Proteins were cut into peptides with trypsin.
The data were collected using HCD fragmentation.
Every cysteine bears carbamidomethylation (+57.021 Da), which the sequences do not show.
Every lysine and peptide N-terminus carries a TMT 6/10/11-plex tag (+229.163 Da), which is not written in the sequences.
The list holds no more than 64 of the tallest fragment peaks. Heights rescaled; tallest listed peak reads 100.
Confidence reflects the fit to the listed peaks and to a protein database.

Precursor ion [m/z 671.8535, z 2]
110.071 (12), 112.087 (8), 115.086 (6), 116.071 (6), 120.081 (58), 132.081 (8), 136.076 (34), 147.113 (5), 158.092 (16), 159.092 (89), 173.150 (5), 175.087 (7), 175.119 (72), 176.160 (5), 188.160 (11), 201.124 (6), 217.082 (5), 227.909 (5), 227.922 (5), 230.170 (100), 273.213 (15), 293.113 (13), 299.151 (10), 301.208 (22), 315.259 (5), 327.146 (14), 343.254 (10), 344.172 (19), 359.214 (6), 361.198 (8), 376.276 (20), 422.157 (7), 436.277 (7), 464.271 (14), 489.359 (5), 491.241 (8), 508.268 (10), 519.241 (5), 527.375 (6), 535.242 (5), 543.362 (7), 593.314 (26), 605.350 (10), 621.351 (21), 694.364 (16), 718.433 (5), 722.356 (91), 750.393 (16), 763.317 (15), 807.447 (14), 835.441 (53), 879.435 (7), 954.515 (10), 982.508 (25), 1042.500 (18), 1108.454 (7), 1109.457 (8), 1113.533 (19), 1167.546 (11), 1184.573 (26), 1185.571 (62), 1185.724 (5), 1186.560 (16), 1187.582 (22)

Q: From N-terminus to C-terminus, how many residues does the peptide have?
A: Length: 8 residues.

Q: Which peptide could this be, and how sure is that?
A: AYEELFWR, 0.99

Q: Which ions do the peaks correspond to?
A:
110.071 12 ?
112.087 8 R-NH3 immonium
115.086 6 ?
116.071 6 ?
120.081 58 F immonium
132.081 8 ?
136.076 34 Y immonium
147.113 5 ?
158.092 16 y1-NH3
159.092 89 W immonium
173.150 5 ?
175.087 7 ?
175.119 72 y1
176.160 5 ?
188.160 11 ?
201.124 6 ?
217.082 5 ?
227.909 5 ?
227.922 5 ?
230.170 100 tag ion
273.213 15 a1
293.113 13 int YE
299.151 10 ?
301.208 22 b1
315.259 5 ?
327.146 14 ?
343.254 10 ?
344.172 19 y2-NH3
359.214 6 ?
361.198 8 y2
376.276 20 ?
422.157 7 int YEE
436.277 7 a2
464.271 14 b2
489.359 5 ?
491.241 8 y3-NH3
508.268 10 y3
519.241 5 ?
527.375 6 ?
535.242 5 int YEEL
543.362 7 ?
593.314 26 b3
605.350 10 ?
621.351 21 y4
694.364 16 a4
718.433 5 ?
722.356 91 b4
750.393 16 y5
763.317 15 ?
807.447 14 a5
835.441 53 b5
879.435 7 y6
954.515 10 a6
982.508 25 b6
1042.500 18 y7
1108.454 7 ?
1109.457 8 ?
1113.533 19 ?
1167.546 11 ?
1184.573 26 ?
1185.571 62 ?
1185.724 5 ?
1186.560 16 ?
1187.582 22 ?